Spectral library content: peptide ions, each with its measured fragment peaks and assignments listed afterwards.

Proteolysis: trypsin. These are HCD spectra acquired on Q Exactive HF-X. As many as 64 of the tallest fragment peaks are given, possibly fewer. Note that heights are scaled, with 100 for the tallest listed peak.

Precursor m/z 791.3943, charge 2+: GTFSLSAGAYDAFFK
[
120.083, int 100 <Imm-F>
129.104, int 24 <y1-H2O+>
130.088, int 9 <y1-NH3+>
136.077, int 14 <Imm-Y>
147.115, int 18 <y1+>
157.135, int 11
159.078, int 10 <b2+>
169.136, int 26
173.130, int 13
175.121, int 21
183.152, int 26
185.131, int 12
185.167, int 12
197.131, int 45
201.126, int 17
207.115, int 11
211.147, int 18
219.151, int 12
221.132, int 11
235.110, int 15
247.146, int 11
288.137, int 22 <b3-H2O+>
294.185, int 14 <y2+>
298.180, int 18
300.941, int 27
306.148, int 16 <b3+>
310.217, int 13
323.174, int 14
326.176, int 16
331.204, int 17
341.185, int 11
375.169, int 19 <b4-H2O+>
393.181, int 15 <b4+>
427.225, int 13
441.255, int 12 <y3+>
444.298, int 14
470.239, int 10
512.293, int 21 <y4+>
558.263, int 14
561.341, int 14
616.355, int 19
627.320, int 10 <y5+>
657.329, int 10
724.404, int 9
734.378, int 14
743.385, int 66
774.425, int 8
781.430, int 57
800.461, int 12
861.423, int 14 <y7+>
901.478, int 8
917.982, int 9
918.453, int 56 <y8+>
928.501, int 69
960.511, int 12
967.518, int 10
989.485, int 36 <y9+>
1023.564, int 11
1059.541, int 44
1076.518, int 81 <y10+>
1188.583, int 30
1189.613, int 17 <y11+>
1275.618, int 80
1388.702, int 41
]
How sure: near certain

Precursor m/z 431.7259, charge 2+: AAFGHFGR
[
110.073, int 14 <Imm-H>
112.089, int 4 <Imm-R-NH3>
115.088, int 44 <a2+>
120.082, int 100 <Imm-F>
129.104, int 10
130.088, int 3
136.077, int 7
143.083, int 26 <b2+>
147.115, int 6
157.099, int 4
158.095, int 8 <y1-NH3+>
175.121, int 56 <y1+>
185.167, int 5
191.121, int 11 <internal-AF-CO>
193.100, int 5
195.090, int 8 <internal-GH>
199.183, int 3
204.137, int 6
205.100, int 3 <internal-FG>
219.115, int 3 <internal-AF>
230.131, int 4
232.143, int 16 <y2+>
240.100, int 3
245.130, int 7
247.110, int 9
258.148, int 6
258.641, int 48 <y4++>
265.122, int 14
269.633, int 5
276.172, int 3
285.138, int 3 <internal-HF>
287.152, int 41 <y5++>
290.155, int 3 <b3+>
293.116, int 3
294.186, int 8
312.182, int 12
342.160, int 11 <internal-FGH>
351.680, int 3
360.687, int 74 <y6++>
375.240, int 3
378.686, int 4
379.214, int 42 <y3+>
388.237, int 4
396.205, int 33 <y7++>
397.224, int 13
414.253, int 7
415.235, int 22
422.723, int 3 <parent-H2O++>
423.234, int 10
423.722, int 7
456.242, int 6 <a5+>
459.252, int 20
484.233, int 3 <b5+>
493.283, int 6
494.273, int 7
516.274, int 26 <y4+>
552.282, int 3
556.268, int 3 <y5-NH3+>
572.338, int 14
573.296, int 79 <y5+>
607.361, int 5
720.366, int 56 <y6+>
788.412, int 5
791.407, int 6 <y7+>
]
How sure: near certain

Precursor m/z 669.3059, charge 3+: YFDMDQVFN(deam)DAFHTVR
[
101.073, int 7 <Imm-Q>
102.057, int 4
104.055, int 17 <Imm-M>
110.073, int 3 <Imm-H>
120.083, int 54 <Imm-F>
129.067, int 3
129.104, int 7
136.078, int 100 <Imm-Y>
147.114, int 5
175.121, int 8 <y1+>
183.115, int 5
199.183, int 9
200.142, int 33 <internal-QV-CO>
215.142, int 7
216.662, int 4
219.083, int 11 <internal-DM-CO>
228.137, int 26 <internal-QV>
235.111, int 4 <internal-FD-CO>
243.137, int 4
244.096, int 21 <internal-DQ>
247.078, int 11 <internal-DM>
263.106, int 7 <internal-FD>
274.191, int 4 <y2+>
283.148, int 64 <a2+>
298.144, int 4
300.922, int 5
302.101, int 4 <internal-N(deam)DA>
311.142, int 11 <b2+>
343.165, int 9 <internal-DQV>
357.181, int 15
362.104, int 8 <internal-DMD>
365.709, int 4 <y6++>
375.139, int 9 <internal-MDQ>
375.243, int 13 <y3+>
379.131, int 5
417.790, int 3
423.224, int 5 <y7++>
426.172, int 23 <b3+>
474.207, int 4 <internal-MDQV>
480.737, int 12 <y8++>
490.167, int 10 <internal-DMDQ>
512.300, int 15 <y4+>
554.272, int 16 <y9++>
589.238, int 6
603.807, int 4 <y10++>
659.348, int 10
659.832, int 3
660.360, int 3
725.347, int 4 <y12++>
730.412, int 16 <y6+>
797.400, int 6
845.438, int 13 <y7+>
848.883, int 4
856.419, int 3
865.442, int 4
868.431, int 16
957.472, int 4
960.466, int 38 <y8+>
979.517, int 5
981.518, int 14
1092.578, int 5
1107.536, int 46 <y9+>
1110.559, int 14
1206.603, int 9 <y10+>
]
How sure: near certain